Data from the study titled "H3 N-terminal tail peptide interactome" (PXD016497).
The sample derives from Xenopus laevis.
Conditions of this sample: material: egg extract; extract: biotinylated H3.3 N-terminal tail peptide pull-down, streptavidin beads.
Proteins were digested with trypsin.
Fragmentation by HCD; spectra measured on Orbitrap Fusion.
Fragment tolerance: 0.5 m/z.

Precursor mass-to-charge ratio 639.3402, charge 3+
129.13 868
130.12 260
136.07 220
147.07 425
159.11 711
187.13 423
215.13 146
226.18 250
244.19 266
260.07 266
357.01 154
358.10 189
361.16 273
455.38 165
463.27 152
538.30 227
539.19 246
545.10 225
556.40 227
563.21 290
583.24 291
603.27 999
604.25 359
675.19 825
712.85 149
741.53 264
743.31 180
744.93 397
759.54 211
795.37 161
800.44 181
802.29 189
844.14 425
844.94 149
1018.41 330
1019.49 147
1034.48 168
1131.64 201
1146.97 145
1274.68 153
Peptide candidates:
- SAAPTTLEGSNSGVAQLGKK	90%
Mods: none
Precursor error: -1.2 ppm
Cleavages seen: 9 of 19
Observed mass: 1914.999 Da
Stretches of unproven order: S1-A2, E8-G9, S10-S12, G13-K19
Matched peaks:
y1 147.07
y8 800.44
y11²⁺ 545.10
y13 1274.68
y14³⁺ 463.27
y15²⁺ 744.93
y16²⁺ 795.37
y17²⁺ 844.14
y17³⁺ 563.21
b2 159.11
y1-H2O 129.13
y5-NH3 556.40
y7 or a8 743.31